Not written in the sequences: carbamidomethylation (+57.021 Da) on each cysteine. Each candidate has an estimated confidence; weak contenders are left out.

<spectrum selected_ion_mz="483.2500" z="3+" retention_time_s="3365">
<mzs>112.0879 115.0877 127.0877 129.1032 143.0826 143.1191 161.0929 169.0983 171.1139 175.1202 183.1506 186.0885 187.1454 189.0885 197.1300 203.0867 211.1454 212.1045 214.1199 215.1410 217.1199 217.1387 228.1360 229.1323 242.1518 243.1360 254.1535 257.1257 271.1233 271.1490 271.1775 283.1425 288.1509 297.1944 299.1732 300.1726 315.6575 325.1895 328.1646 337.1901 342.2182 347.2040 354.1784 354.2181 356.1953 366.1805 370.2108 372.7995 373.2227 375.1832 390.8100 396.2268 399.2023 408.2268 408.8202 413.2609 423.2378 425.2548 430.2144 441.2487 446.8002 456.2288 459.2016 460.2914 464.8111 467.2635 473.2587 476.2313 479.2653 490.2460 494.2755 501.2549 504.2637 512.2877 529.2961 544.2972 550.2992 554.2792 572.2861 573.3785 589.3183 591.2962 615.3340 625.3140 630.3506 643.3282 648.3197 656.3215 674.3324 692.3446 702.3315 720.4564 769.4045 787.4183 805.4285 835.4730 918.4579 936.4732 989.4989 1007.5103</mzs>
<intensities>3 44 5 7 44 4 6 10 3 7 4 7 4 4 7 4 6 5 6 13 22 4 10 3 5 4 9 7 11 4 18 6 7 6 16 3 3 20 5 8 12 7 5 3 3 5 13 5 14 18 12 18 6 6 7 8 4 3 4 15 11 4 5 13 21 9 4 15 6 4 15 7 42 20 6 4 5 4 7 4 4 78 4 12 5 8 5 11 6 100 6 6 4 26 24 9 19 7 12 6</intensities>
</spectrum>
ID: AAAGGLAMLTSMRPT [probable, 90%]
Modifications: none | Error: -2.9 ppm | Matched intensity: 61% | Bond coverage: 11 of 14 | Protein: Protein unc-45 homolog A (UNC45A, Q9H3U1) | Organism: Homo sapiens | Measured neutral mass: 1446.728 Da | Order not fixed by the main ion series: P14-T15
Explained peaks: 112.09 Imm-R-NH3; 115.09 a2; 143.08 b2; 143.12 internal-GL-CO; 161.09 internal-TS-CO; 171.11 internal-GL; 186.09 internal-AGG; 187.15 internal-LT-CO; 189.09 internal-TS; 197.13 internal-LT-H2O; 203.09 internal-AM; 214.12 b3; 215.14 internal-LT; 217.12 y2; 228.14 internal-GGL; 242.15 internal-GLA; 257.13 internal-AAGG; 288.15 internal-MR; 299.17 internal-AGGL; 328.16 b5; 356.20 y3-NH3; 373.22 y3; 375.18 internal-SMR; 423.24 b6-H2O; 441.25 b6; 476.23 internal-TSMR; 494.28 b7-H2O; 504.26 y4; 512.29 b7; 591.30 y5; 615.33 a8; 625.31 b8-H2O; 643.33 b8; 674.33 y6-H2O; 692.34 y6; 787.42 y7-H2O; 805.43 y7; 918.46 y8-H2O; 936.47 y8; 989.50 y9-H2O; 1007.51 y9

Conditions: The sample was sourced from Homo sapiens. Ions fragmented via HCD.